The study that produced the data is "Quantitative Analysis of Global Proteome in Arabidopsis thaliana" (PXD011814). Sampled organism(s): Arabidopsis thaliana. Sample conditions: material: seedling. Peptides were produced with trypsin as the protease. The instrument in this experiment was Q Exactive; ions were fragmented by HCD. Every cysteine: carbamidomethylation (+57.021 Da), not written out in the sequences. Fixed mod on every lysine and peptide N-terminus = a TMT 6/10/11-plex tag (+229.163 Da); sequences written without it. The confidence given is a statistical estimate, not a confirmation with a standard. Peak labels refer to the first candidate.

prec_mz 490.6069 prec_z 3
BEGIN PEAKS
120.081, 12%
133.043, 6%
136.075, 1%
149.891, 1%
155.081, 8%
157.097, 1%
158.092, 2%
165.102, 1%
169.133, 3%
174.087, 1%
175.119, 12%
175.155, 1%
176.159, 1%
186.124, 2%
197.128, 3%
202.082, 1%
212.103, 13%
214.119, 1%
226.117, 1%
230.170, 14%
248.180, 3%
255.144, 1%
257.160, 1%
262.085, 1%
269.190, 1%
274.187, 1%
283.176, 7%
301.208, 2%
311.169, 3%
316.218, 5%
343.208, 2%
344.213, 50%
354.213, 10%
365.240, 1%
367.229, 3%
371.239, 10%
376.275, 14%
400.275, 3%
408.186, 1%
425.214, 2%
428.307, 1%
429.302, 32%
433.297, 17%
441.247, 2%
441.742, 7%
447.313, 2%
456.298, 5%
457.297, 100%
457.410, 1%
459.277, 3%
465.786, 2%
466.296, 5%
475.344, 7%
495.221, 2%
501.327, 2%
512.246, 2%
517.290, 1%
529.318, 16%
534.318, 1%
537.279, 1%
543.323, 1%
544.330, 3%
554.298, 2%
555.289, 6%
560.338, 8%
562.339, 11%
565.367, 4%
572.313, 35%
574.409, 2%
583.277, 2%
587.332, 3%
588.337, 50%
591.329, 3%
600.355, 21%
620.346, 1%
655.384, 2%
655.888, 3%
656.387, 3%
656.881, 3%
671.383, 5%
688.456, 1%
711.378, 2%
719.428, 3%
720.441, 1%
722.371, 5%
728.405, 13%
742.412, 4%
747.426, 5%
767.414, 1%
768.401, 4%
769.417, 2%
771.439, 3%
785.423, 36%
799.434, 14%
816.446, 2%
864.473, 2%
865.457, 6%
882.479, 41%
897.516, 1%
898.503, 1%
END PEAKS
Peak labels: 175.119 [y1] | 274.187 [y2] | 371.239 [y3] | 186.124 [y3^2] | 572.313 [y5] | 671.383 [y6] | 728.405 [y7] | 785.423 [y8] | 882.479 [y9] | 441.742 [y9^2] | 344.213 [b1] | 457.297 [b2] | 588.337 [b3] | 742.412 [b5] | 799.434 [b6] | 898.503 [b7] | 158.092 [y1-17] | 257.160 [y2-17] | 354.213 [y3-17] | 441.247 [y4-17] | 554.298 [y5-18] | 555.289 [y5-17] | 711.378 [y7-17] | 767.414 [y8-18] | 768.401 [y8-17] | 864.473 [y9-18] | 865.457 [y9-17] | 316.218 [a1] | 429.302 [a2] | 560.338 [a3] | 771.439 [a6] | 155.081 [internal PG] | 157.097 [internal GV] | 169.133 [internal PV-28] | 174.087 [internal NS-28] | 197.128 [internal PV] | 202.082 [internal NS] | 212.103 [internal PGG] | 214.119 [internal VN] | 311.169 [internal PGGV] | 425.214 [internal PGGVN] | 512.246 [internal PGGVNS] | 230.170 [tag ion]
Candidate sequences:
#1 NLMPGGVNSPVR, probability 99%
Molecular formula: C60[13C]4H109N18[15N]O18S | Precursor error: -2.3 ppm | Share of listed intensity explained: 70% | Order taken from the database: N8-S9